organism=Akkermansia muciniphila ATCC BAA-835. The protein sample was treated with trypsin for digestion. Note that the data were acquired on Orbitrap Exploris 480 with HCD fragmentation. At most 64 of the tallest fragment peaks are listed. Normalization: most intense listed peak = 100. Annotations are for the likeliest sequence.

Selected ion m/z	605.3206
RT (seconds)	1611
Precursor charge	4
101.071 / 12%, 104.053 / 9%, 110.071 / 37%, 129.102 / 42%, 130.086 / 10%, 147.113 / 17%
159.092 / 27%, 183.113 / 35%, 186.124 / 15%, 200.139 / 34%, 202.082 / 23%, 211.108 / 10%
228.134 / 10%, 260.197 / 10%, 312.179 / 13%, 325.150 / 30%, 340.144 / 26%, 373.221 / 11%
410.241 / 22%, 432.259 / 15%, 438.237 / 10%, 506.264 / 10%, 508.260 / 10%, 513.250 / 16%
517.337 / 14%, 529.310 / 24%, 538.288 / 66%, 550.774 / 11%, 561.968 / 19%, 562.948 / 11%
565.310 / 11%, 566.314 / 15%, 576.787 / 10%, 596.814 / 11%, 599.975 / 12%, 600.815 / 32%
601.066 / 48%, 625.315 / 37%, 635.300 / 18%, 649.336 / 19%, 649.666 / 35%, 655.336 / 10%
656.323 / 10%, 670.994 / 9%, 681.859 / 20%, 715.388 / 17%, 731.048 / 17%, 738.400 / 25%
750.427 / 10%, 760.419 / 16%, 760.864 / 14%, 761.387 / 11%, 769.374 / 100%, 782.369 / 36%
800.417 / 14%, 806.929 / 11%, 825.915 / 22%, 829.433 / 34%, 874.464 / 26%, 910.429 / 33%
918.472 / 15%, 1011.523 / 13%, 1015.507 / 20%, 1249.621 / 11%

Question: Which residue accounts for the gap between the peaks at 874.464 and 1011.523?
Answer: The gap is 137.059, which matches histidine (H), residue mass 137.059.

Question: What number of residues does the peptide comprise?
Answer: Residue count: 22.

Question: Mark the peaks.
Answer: y1 +K (147.113), y2 +L (260.197), y5 +GSL (517.337), y8 +GAD (760.419), y9 +N (874.464), y10 +H (1011.523), y10(2+) (506.264), y12(2+) +NW (656.323), y14(2+) +PE (769.374), y14(3+) (513.250), y15(2+) +L (825.915), y17(2+) +GK (918.472), y18(3+) +Q (655.336), y20(3+) +NI (731.048), b2 +QV (228.134), y1-H2O (129.102), y1-NH3 (130.086), y14-NH3(2+) (760.864), b2-NH3 (211.108), b3-NH3 (325.150), b4-NH3 (438.237), b5-H2O (565.310), b7-H2O (750.427), b8-H2O(2+) (432.259), a1 (101.071), a2 (200.139), p-H2O(4+) (600.815), p-NH3(4+) (601.066), internal-GK (186.124), immonium H (110.071), immonium W (159.092)

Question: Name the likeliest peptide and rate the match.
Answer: QVNIQGKLPENWHNGADGSLLK (prob. 0.99)
Further peaks fit a co-eluting peptide: SNVQFMMPTR, 2+, precursor 605.79. Ions: b2 (202.082), y3 (373.221), y5 (635.300), y6 (782.369), y7 (910.429)